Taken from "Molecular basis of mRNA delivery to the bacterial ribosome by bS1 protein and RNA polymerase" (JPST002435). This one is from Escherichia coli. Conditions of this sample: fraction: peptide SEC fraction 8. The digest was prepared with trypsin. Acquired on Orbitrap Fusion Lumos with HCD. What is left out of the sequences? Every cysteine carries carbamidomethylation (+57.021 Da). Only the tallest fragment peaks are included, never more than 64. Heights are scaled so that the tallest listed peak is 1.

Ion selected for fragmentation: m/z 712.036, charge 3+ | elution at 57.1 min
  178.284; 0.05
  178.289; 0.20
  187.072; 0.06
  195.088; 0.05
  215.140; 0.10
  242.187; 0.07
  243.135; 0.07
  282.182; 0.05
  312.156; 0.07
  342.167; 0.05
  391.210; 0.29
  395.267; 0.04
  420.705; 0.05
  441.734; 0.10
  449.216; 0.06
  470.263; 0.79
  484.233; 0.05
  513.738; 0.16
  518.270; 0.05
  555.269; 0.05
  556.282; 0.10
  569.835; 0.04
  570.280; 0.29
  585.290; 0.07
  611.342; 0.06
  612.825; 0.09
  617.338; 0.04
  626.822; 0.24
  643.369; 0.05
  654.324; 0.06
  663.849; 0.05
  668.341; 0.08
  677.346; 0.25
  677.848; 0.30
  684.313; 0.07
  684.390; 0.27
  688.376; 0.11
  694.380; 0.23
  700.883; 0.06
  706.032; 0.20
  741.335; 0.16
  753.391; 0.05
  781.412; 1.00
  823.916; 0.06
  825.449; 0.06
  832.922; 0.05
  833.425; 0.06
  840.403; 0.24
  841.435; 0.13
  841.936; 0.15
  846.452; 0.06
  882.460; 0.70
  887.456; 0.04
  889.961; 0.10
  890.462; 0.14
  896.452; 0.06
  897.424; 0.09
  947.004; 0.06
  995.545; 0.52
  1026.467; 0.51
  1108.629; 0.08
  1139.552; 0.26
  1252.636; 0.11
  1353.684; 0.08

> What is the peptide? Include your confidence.
GHAAFAEGVGEILTPVDPPEK [0.99]

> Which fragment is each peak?
internal EG 187.072, b2 195.088, internal LT 215.140, internal EI 243.135, internal PVD 312.156, y7²⁺ 391.210, b9²⁺ 420.705, y8²⁺ 441.734, b10²⁺ 449.216, y4 470.263, b5 484.233, b11²⁺ 513.738, b6 555.269, b12²⁺ 570.280, y5 585.290, b13²⁺ 626.822, b14-H2O²⁺ 668.341, b14²⁺ 677.346, b14²⁺ M+1 677.848, b7 684.313, y13-H2O²⁺ 688.376, p-H2O³⁺ 706.032, b8 741.335, y7 781.412, b17-H2O²⁺ 823.916, b17²⁺ 832.922, b17²⁺ M+1 833.425, b9 840.403, y8 882.460, y17-H2O²⁺ 890.462, b10 897.424, y9 995.545, b11 1026.467, y10 1108.629, b12 1139.552, b13 1252.636, b14 1353.684